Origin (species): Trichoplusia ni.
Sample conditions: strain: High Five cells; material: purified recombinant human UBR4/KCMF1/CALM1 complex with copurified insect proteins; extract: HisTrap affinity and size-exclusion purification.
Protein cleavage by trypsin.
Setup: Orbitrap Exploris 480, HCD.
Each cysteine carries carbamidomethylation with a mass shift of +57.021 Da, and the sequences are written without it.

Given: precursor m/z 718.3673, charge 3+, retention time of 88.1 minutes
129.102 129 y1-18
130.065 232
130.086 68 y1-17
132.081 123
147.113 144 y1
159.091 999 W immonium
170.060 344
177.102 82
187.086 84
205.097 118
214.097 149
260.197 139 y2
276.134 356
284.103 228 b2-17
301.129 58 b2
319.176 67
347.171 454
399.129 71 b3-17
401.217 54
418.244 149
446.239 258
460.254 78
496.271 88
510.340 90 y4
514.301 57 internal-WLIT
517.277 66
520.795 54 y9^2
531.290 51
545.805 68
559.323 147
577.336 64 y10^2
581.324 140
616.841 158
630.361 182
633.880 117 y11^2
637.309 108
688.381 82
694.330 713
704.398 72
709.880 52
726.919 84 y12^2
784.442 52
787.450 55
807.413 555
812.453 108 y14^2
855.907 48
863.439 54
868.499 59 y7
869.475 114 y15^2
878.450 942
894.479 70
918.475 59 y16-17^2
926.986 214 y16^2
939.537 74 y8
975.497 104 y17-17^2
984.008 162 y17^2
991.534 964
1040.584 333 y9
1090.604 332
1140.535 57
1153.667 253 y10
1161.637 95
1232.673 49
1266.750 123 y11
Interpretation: WNDNGNWLITASRDHLLK
How sure: 99%
Chemical formula: C96H145N29O28
Theoretical neutral mass: 2152.0814 Da
Precursor mass error: -0.6 ppm
Share of listed intensity explained: 34%
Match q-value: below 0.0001
Protein match: Pre-mRNA 3' end processing protein WDR33-like isoform X1 (LOC113492866, A0A7E5VDM2)
Location: 320-337